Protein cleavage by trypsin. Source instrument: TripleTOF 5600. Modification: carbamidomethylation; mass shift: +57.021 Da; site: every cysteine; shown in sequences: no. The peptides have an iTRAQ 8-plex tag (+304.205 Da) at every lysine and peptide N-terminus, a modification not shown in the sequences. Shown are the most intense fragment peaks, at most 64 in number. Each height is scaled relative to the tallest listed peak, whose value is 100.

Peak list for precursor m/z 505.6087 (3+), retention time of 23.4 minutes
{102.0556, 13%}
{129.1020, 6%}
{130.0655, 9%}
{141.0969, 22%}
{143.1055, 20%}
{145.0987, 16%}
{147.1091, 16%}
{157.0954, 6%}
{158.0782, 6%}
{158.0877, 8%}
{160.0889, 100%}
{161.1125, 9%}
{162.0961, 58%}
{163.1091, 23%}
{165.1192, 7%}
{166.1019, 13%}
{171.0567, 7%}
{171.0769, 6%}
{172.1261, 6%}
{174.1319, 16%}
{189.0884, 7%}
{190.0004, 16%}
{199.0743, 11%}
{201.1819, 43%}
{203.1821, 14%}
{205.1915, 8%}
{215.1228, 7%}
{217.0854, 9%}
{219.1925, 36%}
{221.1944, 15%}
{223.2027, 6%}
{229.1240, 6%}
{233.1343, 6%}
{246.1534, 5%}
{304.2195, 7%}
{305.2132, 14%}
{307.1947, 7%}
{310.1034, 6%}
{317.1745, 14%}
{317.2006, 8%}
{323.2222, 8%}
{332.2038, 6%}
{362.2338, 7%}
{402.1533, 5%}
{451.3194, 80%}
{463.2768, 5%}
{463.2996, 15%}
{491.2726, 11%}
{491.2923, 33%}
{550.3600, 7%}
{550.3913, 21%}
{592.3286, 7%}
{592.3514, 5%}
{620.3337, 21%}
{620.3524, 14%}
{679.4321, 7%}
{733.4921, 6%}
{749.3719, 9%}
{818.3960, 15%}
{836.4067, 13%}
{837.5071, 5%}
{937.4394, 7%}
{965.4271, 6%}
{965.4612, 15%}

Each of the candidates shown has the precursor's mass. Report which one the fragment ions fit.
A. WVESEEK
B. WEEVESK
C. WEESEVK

C - WEESEVK.

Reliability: 90%
Assignments: 451.32 y1, 550.39 y2, 679.43 y3, 491.29 b1, 620.33 b2, 749.37 b3, 836.41 b4, 965.46 b5, 818.40 b4-H2O, 463.30 a1, 592.33 a2, 102.06 imm. E, 305.21 intact tag